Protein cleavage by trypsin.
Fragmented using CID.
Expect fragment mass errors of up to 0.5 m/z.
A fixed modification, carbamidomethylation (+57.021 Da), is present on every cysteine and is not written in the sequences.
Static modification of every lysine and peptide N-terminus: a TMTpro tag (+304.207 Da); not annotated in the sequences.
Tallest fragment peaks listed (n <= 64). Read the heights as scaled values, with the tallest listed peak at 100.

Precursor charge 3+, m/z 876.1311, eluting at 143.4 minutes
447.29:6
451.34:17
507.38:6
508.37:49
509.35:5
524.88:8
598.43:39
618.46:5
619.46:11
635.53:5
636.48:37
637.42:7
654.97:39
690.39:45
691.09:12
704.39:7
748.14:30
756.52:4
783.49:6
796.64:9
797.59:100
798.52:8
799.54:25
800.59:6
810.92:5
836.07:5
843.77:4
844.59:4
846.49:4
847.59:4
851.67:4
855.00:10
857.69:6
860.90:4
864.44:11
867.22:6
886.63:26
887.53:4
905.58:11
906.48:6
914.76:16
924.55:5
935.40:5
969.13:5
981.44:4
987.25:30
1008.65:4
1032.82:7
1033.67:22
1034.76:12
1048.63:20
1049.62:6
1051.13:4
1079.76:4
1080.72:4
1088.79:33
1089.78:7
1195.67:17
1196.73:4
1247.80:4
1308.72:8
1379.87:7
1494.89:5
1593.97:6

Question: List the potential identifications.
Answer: GETNNDLFLADVFSYQGK
Estimated confidence: 99%

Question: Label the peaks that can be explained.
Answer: 451.34 [y1]; 508.37 [y2]; 509.35 [y2 13C]; 598.43 [b8²⁺]; 618.46 [y3-H2O]; 619.46 [y3-NH3]; 636.48 [y3]; 637.42 [y3 13C]; 654.97 [b9²⁺]; 690.39 [b10²⁺]; 748.14 [b11²⁺]; 797.59 [b12²⁺]; 799.54 [y4]; 800.59 [y4 13C]; 846.49 [y12²⁺]; 886.63 [y5]; 887.53 [y5 13C]; 905.58 [b14-H2O²⁺]; 914.76 [b14²⁺]; 935.40 [b6]; 987.25 [b15-H2O²⁺]; 1033.67 [y6]; 1034.76 [y6 13C]; 1048.63 [b7]; 1049.62 [b7 13C]; 1051.13 [b16-H2O²⁺]; 1079.76 [b17-H2O²⁺]; 1088.79 [b17²⁺]; 1195.67 [b8]; 1196.73 [b8 13C]; 1247.80 [y8]; 1308.72 [b9]; 1379.87 [b10]; 1494.89 [b11]; 1593.97 [b12]

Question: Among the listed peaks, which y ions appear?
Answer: y1, y2, y3, y4, y5, y6, y8 and y12.

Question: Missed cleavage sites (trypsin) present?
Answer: No missed cleavages.